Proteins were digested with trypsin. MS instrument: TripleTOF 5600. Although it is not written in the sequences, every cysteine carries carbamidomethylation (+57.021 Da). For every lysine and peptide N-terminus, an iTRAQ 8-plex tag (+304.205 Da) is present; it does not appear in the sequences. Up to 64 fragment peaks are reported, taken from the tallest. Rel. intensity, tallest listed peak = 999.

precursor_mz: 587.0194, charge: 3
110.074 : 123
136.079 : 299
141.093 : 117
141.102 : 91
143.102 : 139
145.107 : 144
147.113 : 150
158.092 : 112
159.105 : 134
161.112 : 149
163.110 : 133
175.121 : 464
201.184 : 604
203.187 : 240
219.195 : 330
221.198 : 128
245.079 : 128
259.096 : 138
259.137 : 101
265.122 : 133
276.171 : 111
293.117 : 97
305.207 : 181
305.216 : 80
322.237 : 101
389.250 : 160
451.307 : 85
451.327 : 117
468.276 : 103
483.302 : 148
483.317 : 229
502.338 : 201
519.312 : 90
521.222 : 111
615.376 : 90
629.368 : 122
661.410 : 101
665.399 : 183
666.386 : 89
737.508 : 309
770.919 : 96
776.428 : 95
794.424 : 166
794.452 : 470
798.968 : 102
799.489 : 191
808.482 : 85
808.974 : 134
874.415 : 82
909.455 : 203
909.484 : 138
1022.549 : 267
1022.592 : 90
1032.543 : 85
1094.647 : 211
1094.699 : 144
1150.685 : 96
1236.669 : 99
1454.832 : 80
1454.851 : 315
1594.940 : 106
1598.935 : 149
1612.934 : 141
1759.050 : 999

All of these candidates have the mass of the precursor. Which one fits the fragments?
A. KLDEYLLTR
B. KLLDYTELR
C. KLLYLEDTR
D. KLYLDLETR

Option: A; peptide: KLDEYLLTR.

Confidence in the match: near certain
Matched peaks:
158.092	y1-NH3
175.121	y1
259.137	y2-NH3
276.171	y2
389.250	y3
483.317	b3²⁺
502.338	y4
521.222	LDEY internal
629.368	b5²⁺
665.399	y5
737.508	b1
776.428	y6-H2O
794.452	y6
909.455	y7
1022.549	y8
1094.647	b4
1759.050	parent